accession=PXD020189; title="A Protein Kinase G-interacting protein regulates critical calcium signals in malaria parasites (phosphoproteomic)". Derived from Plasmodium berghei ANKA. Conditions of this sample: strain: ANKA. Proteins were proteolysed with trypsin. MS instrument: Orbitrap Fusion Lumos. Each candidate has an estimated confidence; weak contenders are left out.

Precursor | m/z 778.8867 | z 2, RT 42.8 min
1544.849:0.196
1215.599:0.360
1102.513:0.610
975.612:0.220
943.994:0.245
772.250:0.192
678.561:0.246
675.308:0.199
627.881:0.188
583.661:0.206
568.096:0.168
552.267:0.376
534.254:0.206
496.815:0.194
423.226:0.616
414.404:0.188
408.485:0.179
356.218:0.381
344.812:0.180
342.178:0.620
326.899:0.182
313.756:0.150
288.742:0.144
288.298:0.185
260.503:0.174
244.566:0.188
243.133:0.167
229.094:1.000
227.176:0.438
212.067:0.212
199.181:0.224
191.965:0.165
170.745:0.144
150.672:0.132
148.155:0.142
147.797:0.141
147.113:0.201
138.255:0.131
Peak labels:
  147.113 y1 +K
  675.308 y6
  1102.513 y10
  1215.599 y11 +I
  229.094 b2 +NN
  342.178 b3 +I
  212.067 b2-NH3
First choice: NNIIVDNVNADNNK (strong)
Modified residues: none; Chemical formula: C63H105N21O25; Error: -0.1 ppm; Share of listed intensity explained: 32%; Backbone bonds with an ion: 5 of 13; Protein: NE-rich protein (PBANKA_0621300, A0A509AFF7); Protein positions: 1367-1380; Protein's organism: Plasmodium berghei; Neutral mass: 1555.759 Da